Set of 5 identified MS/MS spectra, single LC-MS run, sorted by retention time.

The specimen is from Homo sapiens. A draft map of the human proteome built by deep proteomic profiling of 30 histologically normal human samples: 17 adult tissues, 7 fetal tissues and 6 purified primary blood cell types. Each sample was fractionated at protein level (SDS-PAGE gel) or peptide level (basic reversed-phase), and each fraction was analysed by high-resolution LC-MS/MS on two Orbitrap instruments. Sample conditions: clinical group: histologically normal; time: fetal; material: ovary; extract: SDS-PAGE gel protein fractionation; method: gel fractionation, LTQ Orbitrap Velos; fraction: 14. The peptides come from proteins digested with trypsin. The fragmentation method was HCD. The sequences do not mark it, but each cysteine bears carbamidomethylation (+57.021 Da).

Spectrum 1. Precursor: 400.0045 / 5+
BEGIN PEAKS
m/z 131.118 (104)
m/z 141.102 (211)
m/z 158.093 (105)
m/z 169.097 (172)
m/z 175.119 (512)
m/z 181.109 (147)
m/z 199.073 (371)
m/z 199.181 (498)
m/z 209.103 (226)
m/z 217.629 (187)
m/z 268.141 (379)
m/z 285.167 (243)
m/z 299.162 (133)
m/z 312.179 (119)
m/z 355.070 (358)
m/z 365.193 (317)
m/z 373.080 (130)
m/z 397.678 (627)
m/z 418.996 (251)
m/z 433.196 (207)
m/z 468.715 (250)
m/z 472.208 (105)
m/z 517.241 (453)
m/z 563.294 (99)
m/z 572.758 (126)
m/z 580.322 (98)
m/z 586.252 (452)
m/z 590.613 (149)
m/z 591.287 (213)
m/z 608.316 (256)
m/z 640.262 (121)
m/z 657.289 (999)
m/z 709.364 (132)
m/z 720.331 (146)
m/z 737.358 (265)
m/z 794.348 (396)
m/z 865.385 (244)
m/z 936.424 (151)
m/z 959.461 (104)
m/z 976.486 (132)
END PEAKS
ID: LLQRPPEEPAAHANCHR, 99%
Mods: only the fixed ones
Calculated monoisotopic mass: 1994.9857 Da
Organism: Homo sapiens
Peaks accounted for:
* 141.102 = int(PA-CO)
* 158.093 = y1-NH3
* 169.097 = int(PA)
* 175.119 = y1
* 181.109 = int(AH-CO)
* 199.181 = a2
* 209.103 = int(AH)
* 285.167 = int(QR)
* 312.179 = y2
* 397.678 = y6^2
* 433.196 = y7^2
* 468.715 = y8^2
* 472.208 = y3
* 517.241 = y9^2
* 572.758 = y10-H2O^2
* 586.252 = y4
* 590.613 = y15^3
* 640.262 = y5-NH3
* 657.289 = y5
* 794.348 = y6
* 865.385 = y7
* 936.424 = y8

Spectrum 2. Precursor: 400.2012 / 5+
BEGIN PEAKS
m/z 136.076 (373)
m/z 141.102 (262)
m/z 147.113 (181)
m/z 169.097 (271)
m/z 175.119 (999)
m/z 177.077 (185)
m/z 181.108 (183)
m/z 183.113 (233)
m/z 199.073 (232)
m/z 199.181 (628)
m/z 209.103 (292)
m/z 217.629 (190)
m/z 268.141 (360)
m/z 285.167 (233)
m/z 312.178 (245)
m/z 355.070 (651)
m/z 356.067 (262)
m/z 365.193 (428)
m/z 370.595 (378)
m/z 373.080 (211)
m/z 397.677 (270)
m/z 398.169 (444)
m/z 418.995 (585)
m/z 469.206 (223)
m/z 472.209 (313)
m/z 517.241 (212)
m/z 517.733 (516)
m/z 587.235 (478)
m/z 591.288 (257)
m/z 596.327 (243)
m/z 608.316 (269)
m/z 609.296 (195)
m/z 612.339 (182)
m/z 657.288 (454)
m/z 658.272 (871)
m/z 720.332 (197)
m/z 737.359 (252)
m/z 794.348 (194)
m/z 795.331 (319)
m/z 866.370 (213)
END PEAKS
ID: LLQRPPEEPAAHAN[+0.9840]CHR, 99%
Mods: deamidation on N14
Calculated monoisotopic mass: 1995.9697 Da
Organism: Homo sapiens
Peaks accounted for:
* 175.119 = y1
* 199.181 = a2
* 312.178 = y2
* 398.169 = y6^2
* 469.206 = y8^2
* 472.209 = y3
* 517.733 = y9^2
* 587.235 = y4
* 658.272 = y5
* 795.331 = y6
* 866.370 = y7

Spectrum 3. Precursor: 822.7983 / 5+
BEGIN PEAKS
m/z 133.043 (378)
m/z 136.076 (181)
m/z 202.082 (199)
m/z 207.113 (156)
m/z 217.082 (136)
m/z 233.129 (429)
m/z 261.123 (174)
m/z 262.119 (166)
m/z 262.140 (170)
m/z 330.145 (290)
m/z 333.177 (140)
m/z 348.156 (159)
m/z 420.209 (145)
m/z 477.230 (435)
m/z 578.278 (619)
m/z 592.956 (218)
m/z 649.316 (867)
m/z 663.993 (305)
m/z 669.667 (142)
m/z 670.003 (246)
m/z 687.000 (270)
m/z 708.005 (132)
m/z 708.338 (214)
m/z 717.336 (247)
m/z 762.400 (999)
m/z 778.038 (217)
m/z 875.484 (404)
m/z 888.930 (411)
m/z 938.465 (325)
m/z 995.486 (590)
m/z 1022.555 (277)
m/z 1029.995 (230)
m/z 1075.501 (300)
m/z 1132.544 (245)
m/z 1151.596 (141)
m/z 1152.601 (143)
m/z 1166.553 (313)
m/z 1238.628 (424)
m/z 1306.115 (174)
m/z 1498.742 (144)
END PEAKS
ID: SNTTSKPSHLVDAHTAEVNCLSFNPYSEFILATGSADK via the M+1 peak, 90%
Mods: only the fixed ones
Calculated monoisotopic mass: 4107.9484 Da
Organism: Homo sapiens
Peaks accounted for:
* 133.043 = immonium C(cam)
* 136.076 = immonium Y
* 202.082 = b2
* 217.082 = int(SE)
* 233.129 = int(PY-CO)
* 261.123 = int(PY)
* 262.119 = int(FN)
* 262.140 = y2
* 330.145 = int(PYS-H2O)
* 333.177 = y3
* 348.156 = int(PYS)
* 420.209 = y4
* 477.230 = y5
* 578.278 = y6
* 592.956 = b17^3
* 649.316 = y7
* 663.993 = b19^3
* 717.336 = b20^3
* 762.400 = y8
* 875.484 = y9
* 888.930 = b17^2
* 938.465 = b18^2
* 995.486 = b19^2
* 1022.555 = y10
* 1075.501 = b20^2
* 1151.596 = y11
* 1152.601 = b11
* 1166.553 = b22-H2O^2
* 1238.628 = y12
* 1306.115 = b24^2
* 1498.742 = y14

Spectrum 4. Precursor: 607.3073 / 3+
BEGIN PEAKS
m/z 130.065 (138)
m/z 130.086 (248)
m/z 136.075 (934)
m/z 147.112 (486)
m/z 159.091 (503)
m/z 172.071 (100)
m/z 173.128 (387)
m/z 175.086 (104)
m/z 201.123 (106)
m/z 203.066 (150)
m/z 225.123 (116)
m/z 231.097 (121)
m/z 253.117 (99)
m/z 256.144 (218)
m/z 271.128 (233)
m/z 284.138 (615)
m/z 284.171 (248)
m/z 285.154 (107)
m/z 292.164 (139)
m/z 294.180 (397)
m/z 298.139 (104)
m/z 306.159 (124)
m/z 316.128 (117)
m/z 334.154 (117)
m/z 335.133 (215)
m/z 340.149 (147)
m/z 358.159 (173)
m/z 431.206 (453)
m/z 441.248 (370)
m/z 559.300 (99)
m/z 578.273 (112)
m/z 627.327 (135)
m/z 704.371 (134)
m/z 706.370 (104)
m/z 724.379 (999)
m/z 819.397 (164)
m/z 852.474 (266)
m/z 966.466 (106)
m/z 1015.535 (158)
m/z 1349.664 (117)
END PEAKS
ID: [+43.0058]-LNSIGNYYKPWFFK, 90%
Mods: carbamylation on the N-terminus
Calculated monoisotopic mass: 1818.9093 Da
Organism: Homo sapiens
Peaks accounted for:
* 130.086 = y1-NH3
* 136.075 = immonium Y
* 147.112 = y1
* 159.091 = immonium W
* 172.071 = int(GN)
* 173.128 = int(SI-CO)
* 201.123 = int(SI)
* 256.144 = int(PW-CO)
* 284.138 = int(PW)
* 285.154 = int(IGN)
* 292.164 = int(YK)
* 294.180 = y2
* 306.159 = int(WF-CO)
* 334.154 = int(WF)
* 335.133 = int(GNY)
* 431.206 = int(PWF)
* 441.248 = y3
* 559.300 = int(KPWF)
* 578.273 = int(PWFF)
* 627.327 = y4
* 724.379 = y5
* 852.474 = y6
* 1015.535 = y7
* 1349.664 = y10

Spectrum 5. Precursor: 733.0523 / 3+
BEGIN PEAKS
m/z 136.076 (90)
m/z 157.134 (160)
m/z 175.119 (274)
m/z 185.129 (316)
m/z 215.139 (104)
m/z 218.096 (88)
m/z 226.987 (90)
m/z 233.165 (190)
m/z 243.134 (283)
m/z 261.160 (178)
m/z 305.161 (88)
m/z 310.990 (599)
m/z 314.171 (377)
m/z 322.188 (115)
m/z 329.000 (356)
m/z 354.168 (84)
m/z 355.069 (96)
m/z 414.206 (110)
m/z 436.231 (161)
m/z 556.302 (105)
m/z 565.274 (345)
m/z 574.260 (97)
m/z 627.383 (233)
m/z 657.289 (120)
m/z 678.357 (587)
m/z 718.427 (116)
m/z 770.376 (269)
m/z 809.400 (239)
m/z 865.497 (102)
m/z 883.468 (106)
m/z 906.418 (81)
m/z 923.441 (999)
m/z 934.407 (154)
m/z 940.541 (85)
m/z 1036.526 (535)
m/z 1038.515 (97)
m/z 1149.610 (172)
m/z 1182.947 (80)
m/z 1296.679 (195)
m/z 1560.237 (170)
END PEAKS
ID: IAELEMTIFLINMLENFR, 99%
Mods: none
Calculated monoisotopic mass: 2196.1323 Da
Organism: Homo sapiens
Peaks accounted for:
* 157.134 = a2
* 175.119 = y1
* 185.129 = b2
* 215.139 = int(TI)
* 233.165 = int(IF-CO)
* 243.134 = int(EL)
* 261.160 = int(IF)
* 305.161 = y2-NH3
* 314.171 = b3
* 322.188 = y2
* 436.231 = y3
* 556.302 = b5
* 565.274 = y4
* 678.357 = y5
* 770.376 = b7-H2O
* 809.400 = y6
* 883.468 = b8-H2O
* 906.418 = y7-NH3
* 923.441 = y7
* 1036.526 = y8
* 1149.610 = y9
* 1296.679 = y10